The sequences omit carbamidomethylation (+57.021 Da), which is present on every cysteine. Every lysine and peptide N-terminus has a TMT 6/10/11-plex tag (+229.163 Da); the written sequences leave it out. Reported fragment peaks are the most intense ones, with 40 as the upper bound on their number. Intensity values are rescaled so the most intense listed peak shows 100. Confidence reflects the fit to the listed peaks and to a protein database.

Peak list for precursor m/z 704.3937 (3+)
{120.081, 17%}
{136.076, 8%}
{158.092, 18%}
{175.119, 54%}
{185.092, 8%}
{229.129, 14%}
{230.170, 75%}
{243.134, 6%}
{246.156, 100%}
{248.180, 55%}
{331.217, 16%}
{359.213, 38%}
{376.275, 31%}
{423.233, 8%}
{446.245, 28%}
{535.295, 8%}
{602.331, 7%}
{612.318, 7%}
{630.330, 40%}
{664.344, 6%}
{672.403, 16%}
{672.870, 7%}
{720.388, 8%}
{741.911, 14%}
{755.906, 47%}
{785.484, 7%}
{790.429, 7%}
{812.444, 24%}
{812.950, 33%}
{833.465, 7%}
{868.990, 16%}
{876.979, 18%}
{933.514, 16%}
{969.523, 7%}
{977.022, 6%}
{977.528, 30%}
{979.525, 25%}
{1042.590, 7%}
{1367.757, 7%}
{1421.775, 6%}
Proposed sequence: ESPSPSVREQLALLEAR
Probability: 0.99
Next best: none in contention
Mods: only the fixed ones; Error: +0.4 ppm; Backbone bonds with an ion: 11 of 16; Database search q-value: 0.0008; Protein's organism: Homo sapiens; Measured neutral mass: 2110.159 Da
Assigned peaks:
ion	m/z
y1-NH3	158.092
y1	175.119
int(SP)	185.092
y2-NH3	229.129
cleaved tag	230.170
int(LE)	243.134
y2	246.156
a1	331.217
b1	359.213
b2	446.245
b8^2	535.295
a4	602.331
b4-H2O	612.318
b4	630.330
y6	672.403
b11^2	720.388
b12^2	755.906
y7	785.484
b13^2	812.444
b13^2 13C	812.950
y15^2	833.465
b14^2	868.990
y16^2	876.979
b15^2	933.514
y9	1042.590
y12-NH3	1367.757

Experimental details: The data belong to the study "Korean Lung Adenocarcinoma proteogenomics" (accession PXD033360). The sample comes from Homo sapiens. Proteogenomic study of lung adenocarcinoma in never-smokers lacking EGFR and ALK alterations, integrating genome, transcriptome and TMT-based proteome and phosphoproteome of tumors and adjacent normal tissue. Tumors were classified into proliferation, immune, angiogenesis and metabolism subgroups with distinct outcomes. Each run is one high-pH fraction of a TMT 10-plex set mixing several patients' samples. Recorded for this sample: material: lung tissue; clinical group: never-smoker lung adenocarcinoma without EGFR or ALK alteration; extract: tryptic peptides, high-pH reversed-phase fraction, global proteome; fraction: 5. Protease for the digest: trypsin. Acquisition details: instrument Q Exactive, fragmentation HCD.